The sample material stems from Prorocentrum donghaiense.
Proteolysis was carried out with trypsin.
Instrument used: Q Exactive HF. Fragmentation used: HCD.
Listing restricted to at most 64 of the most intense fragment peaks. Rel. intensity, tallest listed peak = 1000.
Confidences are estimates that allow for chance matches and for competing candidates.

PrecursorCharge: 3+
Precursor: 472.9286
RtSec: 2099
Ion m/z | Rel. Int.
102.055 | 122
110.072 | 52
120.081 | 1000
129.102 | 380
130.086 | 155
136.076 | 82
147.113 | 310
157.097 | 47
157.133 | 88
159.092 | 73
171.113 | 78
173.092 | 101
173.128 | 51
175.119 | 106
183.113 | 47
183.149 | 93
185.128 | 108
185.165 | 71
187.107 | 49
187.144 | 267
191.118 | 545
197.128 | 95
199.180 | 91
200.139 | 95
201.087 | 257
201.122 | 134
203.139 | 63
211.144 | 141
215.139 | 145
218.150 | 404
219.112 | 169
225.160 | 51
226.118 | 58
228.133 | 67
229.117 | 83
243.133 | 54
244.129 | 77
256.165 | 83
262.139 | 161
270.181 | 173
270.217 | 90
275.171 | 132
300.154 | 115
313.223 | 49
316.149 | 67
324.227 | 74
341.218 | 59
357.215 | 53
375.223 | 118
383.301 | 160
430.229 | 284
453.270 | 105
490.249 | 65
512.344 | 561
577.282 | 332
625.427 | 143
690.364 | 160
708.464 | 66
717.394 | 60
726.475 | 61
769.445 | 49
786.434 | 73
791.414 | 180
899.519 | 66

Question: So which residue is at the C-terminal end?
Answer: K, lysine.

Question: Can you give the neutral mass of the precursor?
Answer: 1415.764 Da, from (m/z − 1.00728) × 3.

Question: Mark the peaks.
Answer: 120.08 (immonium F), 191.12 (a2), 218.15 (y2), 129.10 (y1-H2O), 147.11 (y1), 430.23 (y4), 219.11 (b2), 130.09 (y1-NH3), 201.12 (y2-NH3), 102.06 (immonium E), 300.15 (internal AEV), 200.14 (y2-H2O), 786.43 (y7), 316.15 (y3-NH3), 899.52 (y8), 357.22 (internal LDK)

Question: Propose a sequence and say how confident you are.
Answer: AFAEVLDKIPDAK - high

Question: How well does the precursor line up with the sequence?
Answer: With a calculated m/z of 472.9293, the error comes to -1.5 ppm.

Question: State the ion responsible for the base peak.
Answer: That peak, m/z 120.081, is immonium F: the immonium ion of phenylalanine.